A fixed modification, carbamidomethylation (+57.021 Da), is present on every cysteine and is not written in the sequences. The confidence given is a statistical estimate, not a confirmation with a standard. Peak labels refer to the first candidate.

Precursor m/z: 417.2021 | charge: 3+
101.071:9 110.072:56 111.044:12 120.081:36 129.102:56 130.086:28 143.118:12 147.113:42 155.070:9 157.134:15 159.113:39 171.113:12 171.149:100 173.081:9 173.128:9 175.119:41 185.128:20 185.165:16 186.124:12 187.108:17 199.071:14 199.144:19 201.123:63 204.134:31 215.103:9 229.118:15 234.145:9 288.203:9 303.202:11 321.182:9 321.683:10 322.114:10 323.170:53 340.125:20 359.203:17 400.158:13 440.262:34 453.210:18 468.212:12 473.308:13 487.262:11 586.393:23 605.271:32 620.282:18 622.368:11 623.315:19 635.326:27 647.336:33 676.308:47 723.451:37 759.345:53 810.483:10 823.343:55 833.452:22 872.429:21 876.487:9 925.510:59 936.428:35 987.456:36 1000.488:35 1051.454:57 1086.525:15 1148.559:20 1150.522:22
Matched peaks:
110.072  imm. H
129.102  y1-H2O
130.086  y1-NH3
147.113  y1
171.149  a2
199.144  b2
234.145  y2
468.212  y4
605.271  y5
676.308  y6
759.345  y7-CH4SO
823.343  y7
872.429  y8-CH4SO
936.428  y8
987.456  y9-CH4SO
1051.454  y9
1086.525  y10-CH4SO
1150.522  y10
Putative IDs:
* VVDLM[+15.9949]AHM[+31.9898]ASK (0.90)
Modifications: oxidation on M5 and dioxidation on M8; Chemical formula: C51H88N14O18S2; Error: +0.2 ppm; Share of listed intensity explained: 42%; Bonds covered: 9 of 10; Protein: Glyceraldehyde-3-phosphate dehydrogenase (GAPDH, P04406); Residues: 324-334

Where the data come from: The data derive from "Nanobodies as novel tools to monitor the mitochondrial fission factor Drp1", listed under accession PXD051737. Species: Homo sapiens. Recorded for this sample: strain: U2OS; material: cell lysate pull-down (bound fraction); extract: nanotrap immunoprecipitation. Enzyme used for proteolysis: trypsin. MS/MS acquired on Q Exactive HF. Processing: isotope clusters collapsed and converted to charge 1; other peaks left as measured.